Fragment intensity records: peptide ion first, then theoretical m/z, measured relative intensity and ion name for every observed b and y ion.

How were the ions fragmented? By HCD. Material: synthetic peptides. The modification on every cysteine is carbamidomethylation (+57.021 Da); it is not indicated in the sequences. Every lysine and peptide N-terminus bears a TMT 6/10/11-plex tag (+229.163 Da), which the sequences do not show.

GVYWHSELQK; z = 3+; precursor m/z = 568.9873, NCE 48
386.260[10000] "b2"
549.323[9399] "b3"
376.276[3701] "y1"
287.192[3501] "b1"
504.334[2100] "y2"
735.403[2000] "b4"
617.418[1300] "y3"
833.493[800] "y5"
480.250[500] "b6^2"
746.461[500] "y4"
436.734[400] "b5^2"

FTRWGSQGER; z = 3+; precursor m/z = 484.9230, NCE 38
175.119[10000] "y1"
633.295[5298] "y6"
639.825[4099] "b9^2"
317.697[3000] "b3^2"
361.183[2800] "y3"
575.304[2800] "b8^2"
576.274[2600] "y5"
819.374[2600] "y7"
489.242[2300] "y4"
377.239[2000] "b1"
478.286[1899] "b2"
546.793[1700] "b7^2"
482.764[1300] "b6^2"
538.765[1300] "y9^2"
488.241[600] "y8^2"
304.162[400] "y2"
439.248[400] "b5^2"
634.387[200] "b3"
288.640[100] "y5^2"
410.191[100] "y7^2"
410.737[100] "b4^2"

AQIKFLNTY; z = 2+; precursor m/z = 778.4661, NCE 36
637.405[10000] "b7^2"
523.842[6699] "b5^2"
580.384[5601] "b6^2"
450.308[4399] "b4^2"
429.266[4299] "b2"
542.350[2800] "b3"
687.929[2700] "b8^2"
301.207[2600] "b1"
1014.582[1899] "y6"
899.608[1100] "b4"
1255.725[1000] "y8"
1127.666[900] "y7"
1046.676[700] "b5"
283.129[600] "y2"
182.081[300] "y1"
1273.803[300] "b7"
1159.760[200] "b6"
397.172[100] "y3"

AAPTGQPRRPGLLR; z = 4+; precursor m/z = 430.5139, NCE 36
372.244[10000] "b2"
555.361[2593] "y5"
301.207[2469] "b1"
175.119[2346] "y1"
449.937[2098] "y12^3"
473.616[1852] "y13^3"
674.402[1729] "y12^2"
627.366[1111] "b5"
570.345[988] "b4"
709.921[741] "y13^2"
388.898[617] "b9^3"
458.309[494] "y4"
469.297[494] "b3"
278.184[370] "y5^2"
288.203[370] "y2"
322.210[370] "y8^3"
477.951[370] "b12^3"
482.812[370] "y8^2"
575.352[370] "y10^2"
625.876[370] "y11^2"
356.235[247] "y6^2"
383.904[247] "y10^3"
401.287[247] "y3"
440.256[247] "b11^3"
515.646[247] "b13^3"
755.425[247] "b6"
504.793[123] "b8^2"
582.844[123] "b9^2"

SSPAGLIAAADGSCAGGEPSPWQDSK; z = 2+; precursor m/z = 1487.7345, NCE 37
463.308[10000] "y2"
742.430[7202] "b6"
989.525[7002] "y6"
1173.610[6299] "y8"
855.514[6099] "b7"
926.551[4900] "b8"
404.234[4600] "b2"
629.346[4099] "b5"
1183.652[3701] "b11"
578.335[2900] "y3"
706.393[2800] "y4"
997.588[2800] "b9"
317.202[2400] "b1"
572.324[1899] "b4"
1487.733[1899] "y12"
1068.625[1500] "b10"
1076.557[700] "y7"
892.473[600] "y5"
1416.696[600] "y11"
1359.674[500] "y10"

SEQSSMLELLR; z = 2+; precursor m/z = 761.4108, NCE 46
175.119[10000] "y1"
748.367[7002] "b5"
879.408[5200] "b6"
446.245[3501] "b2"
401.287[3301] "y3"
574.303[2700] "b3"
317.202[2400] "b1"
661.335[2400] "b4"
992.492[1500] "b7"
288.203[1400] "y2"
1121.535[1300] "b8"
530.330[1000] "y4"
643.414[600] "y5"
948.518[600] "y8"
774.454[500] "y6"

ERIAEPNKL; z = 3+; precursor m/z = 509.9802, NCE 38
700.456[10000] "y4"
414.742[8999] "b5^2"
603.403[3000] "y3"
258.161[2700] "b2^2"
350.731[2700] "y4^2"
489.360[2200] "y2"
350.221[1500] "b4^2"
828.478[1500] "b5"
520.290[1100] "b7^2"
829.498[1100] "y5"
359.213[1000] "b1"
699.435[900] "b4"
463.269[800] "b6^2"
1039.573[700] "b7"
515.314[500] "b2"
900.535[500] "y6"
132.102[400] "y1"
1013.619[400] "y7"
314.703[300] "b3^2"
585.364[300] "y8^2"